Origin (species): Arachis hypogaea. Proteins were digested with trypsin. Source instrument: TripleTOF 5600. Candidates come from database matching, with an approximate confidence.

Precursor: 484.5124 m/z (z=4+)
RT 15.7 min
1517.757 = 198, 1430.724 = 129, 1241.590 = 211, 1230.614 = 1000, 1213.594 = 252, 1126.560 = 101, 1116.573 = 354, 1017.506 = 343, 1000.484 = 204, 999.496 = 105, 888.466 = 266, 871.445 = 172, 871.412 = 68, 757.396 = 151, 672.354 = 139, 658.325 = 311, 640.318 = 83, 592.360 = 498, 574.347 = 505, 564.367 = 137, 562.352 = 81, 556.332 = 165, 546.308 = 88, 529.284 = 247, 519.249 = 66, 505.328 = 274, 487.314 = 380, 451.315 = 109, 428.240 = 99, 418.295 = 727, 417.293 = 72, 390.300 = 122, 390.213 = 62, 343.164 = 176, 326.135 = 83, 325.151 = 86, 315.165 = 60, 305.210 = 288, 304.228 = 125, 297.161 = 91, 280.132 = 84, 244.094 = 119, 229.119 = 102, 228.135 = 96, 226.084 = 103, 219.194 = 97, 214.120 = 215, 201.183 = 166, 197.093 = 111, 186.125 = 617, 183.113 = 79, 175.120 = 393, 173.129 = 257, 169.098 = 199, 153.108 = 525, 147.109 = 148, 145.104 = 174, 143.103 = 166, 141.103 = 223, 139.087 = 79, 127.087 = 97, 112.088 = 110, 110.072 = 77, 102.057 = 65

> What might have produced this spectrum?
[iTRAQ8plex]-LSSINVENVETNRR
Probability: 0.99
Lower-ranked matches: none

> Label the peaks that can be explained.
ion	m/z
imm(R-NH3)	112.088
y1	175.120
internal NV-CO	186.125
internal NV	214.120
internal EN-H2O	226.084
internal IN	228.135
internal VE	229.119
internal EN	244.094
intact tag	305.210
internal SIN	315.165
internal NVE-H2O	325.151
internal NVE	343.164
a1	390.300
b1	418.295
y3-NH3	428.240
b2-H2O	487.314
b2	505.328
y4-NH3	529.284
y4	546.308
a3	564.367
b3-H2O	574.347
b3	592.360
y5-NH3	658.325
y11²⁺	672.354
y6-NH3	757.396
y7-NH3	871.445
y7	888.466
y8-H2O	999.496
y8-NH3	1000.484
y8	1017.506
y9	1116.573
y10-NH3	1213.594
y10	1230.614
y12	1430.724
y13	1517.757

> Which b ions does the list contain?
b1, b2 and b3.

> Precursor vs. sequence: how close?
The m/z calculates to 484.5195, so the error is -14.6 ppm.

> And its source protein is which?
Fructose-bisphosphate aldolase (Ahy_A07g032979, T2B9M0), residues 40 to 53.

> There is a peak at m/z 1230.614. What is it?
m/z 1230.614 corresponds to y10, i.e. the last 10 residues (NVENVETNRR), charge 1+.